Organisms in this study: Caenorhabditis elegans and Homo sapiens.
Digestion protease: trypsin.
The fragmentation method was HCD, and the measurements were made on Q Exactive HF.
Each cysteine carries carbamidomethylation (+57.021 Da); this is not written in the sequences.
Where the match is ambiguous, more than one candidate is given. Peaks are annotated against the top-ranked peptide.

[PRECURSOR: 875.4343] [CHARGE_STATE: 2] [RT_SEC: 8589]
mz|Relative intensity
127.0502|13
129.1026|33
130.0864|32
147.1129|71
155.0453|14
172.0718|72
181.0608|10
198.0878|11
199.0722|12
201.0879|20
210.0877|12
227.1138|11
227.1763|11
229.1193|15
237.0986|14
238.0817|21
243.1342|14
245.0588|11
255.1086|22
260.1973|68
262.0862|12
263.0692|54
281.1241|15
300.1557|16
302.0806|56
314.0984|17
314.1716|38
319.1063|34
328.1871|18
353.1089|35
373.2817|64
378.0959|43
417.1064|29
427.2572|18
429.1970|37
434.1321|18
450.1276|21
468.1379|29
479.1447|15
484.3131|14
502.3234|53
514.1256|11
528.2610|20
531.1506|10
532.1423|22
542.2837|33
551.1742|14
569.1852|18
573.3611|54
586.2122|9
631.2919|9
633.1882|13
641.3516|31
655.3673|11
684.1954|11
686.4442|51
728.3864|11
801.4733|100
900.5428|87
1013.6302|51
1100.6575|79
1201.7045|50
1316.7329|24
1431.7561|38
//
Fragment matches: y1 147.1129, y2 260.1973, y3 373.2817, y4 502.3234, y5 573.3611, y6 686.4442, y7 801.4733, y8 900.5428, y9 1013.6302, y10 1100.6575, y11 1201.7045, y12 1316.7329, y13 1431.7561, b2 172.0718, b3 319.1063, b4 434.1321, y1-H2O 129.1026, y1-NH3 130.0864, y4-H2O 484.3131, b2-NH3 155.0453, b3-CH4SO 255.1086, b3-NH3 302.0806, b4-NH3 417.1064, b5-H2O 531.1506, b6-CH4SO 586.2122, b6-NH3 633.1882, internal AE 201.0879, internal LL 227.1763, internal DL 229.1193, internal EL 243.1342, internal NM(ox) 262.0862, internal M(ox)D 263.0692, internal DLA 300.1557, internal LAE 314.1716, internal LVD 328.1871, internal M(ox)DD 378.0959, internal LAEL 427.2572, internal DLAE 429.1970, internal M(ox)DDT 479.1447
Candidates: {"GNM(ox)DDTSLVDLAELLK": "99%"}
Theoretical neutral mass: 1748.8502 Da
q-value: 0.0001
Precursor neutral mass: 1748.854 Da